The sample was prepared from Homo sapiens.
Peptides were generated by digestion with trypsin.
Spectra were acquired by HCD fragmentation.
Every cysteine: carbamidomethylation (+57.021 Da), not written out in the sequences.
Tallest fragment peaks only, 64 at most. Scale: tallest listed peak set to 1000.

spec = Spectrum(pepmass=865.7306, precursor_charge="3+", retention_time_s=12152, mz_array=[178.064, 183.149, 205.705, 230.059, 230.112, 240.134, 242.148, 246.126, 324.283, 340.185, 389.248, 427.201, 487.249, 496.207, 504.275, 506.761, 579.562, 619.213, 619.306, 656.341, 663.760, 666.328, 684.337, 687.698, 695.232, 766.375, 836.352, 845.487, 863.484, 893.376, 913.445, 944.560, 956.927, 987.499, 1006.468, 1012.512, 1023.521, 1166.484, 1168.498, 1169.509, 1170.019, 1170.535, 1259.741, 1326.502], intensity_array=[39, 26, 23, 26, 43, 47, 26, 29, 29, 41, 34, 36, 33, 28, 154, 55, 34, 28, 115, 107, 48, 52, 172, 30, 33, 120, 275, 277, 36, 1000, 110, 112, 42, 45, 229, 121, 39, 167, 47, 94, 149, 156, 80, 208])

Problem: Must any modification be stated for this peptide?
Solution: Modifications to report: none.

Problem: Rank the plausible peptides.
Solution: GSLPPTMPLEFVCCIGGCDDTLR, 99%

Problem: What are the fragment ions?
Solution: y3 389.25; y4 504.28; y5 619.31; y7 836.35; y8 893.38; y9 1006.47; y10 1166.48; y11 1326.50; y11^2+ 663.76; y20^2+ 1169.51; b7 684.34; b10 1023.52; y4-NH3 487.25; b3-H2O 240.13; b7-H2O 666.33; a7 656.34; int. PLE 340.19; int. PPTM 427.20; y20^2+ iso1 1170.02

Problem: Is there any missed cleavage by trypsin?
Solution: No.